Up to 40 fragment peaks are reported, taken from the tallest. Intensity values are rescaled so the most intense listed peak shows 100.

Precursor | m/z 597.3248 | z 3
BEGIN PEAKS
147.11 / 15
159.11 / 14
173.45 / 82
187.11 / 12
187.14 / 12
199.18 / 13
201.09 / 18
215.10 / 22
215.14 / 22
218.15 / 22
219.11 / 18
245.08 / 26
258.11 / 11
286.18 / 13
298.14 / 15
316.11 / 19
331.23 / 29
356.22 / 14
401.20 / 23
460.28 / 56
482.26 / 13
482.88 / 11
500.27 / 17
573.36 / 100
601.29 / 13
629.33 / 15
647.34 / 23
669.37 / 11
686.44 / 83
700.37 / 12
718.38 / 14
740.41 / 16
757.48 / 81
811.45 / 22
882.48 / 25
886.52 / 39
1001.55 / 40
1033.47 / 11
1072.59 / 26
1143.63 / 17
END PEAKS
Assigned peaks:
| m/z | ion |
|---|---|
| 573.36 | y5 |
| 686.44 | y6 |
| 757.48 | y7 |
| 460.28 | y4 |
| 1001.55 | y9 |
| 886.52 | y8 |
| 331.23 | y3 |
| 245.08 | int(DE) |
| 1072.59 | y10 |
| 401.20 | int(DTLA) |
| 647.34 | b6 |
| 218.15 | y2 |
| 215.10 | b2 |
| 215.14 | int(TL) |
| 316.11 | int(ADE) |
| 201.09 | int(EA) |
| 219.11 | int(AF) |
| 1143.63 | y11 |
| 500.27 | b5 |
| 298.14 | b3-H2O |
| 629.33 | b6-H2O |
| 147.11 | y1 |
| 356.22 | int(LIE) |
| 718.38 | b7 |
| 286.18 | int(TLA) |
| 482.26 | b5-H2O |
| 187.14 | int(TL-CO) |
| 187.11 | a2 |
| 700.37 | b7-H2O |
| 258.11 | int(AAD) |
| 1033.47 | b10 |
Candidate: VDTLAFAADEALIELAK
Confidence: confident
Mods: none | Elemental formula: C81H132N18O27 | Monoisotopic mass: 1788.9509 Da | Precursor error: +0.9 ppm | Share of listed intensity explained: 80% | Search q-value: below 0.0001 | Protein's organism: [Clostridium] asparagiforme | Stretches of unproven order: V1-D2, T3-A5

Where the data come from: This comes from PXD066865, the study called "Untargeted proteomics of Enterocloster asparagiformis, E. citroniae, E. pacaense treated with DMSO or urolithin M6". The sample: material: cell lysate; treatment: vehicle (DMSO); time: 4 h. enzyme=trypsin. Spectra were acquired on Orbitrap Fusion.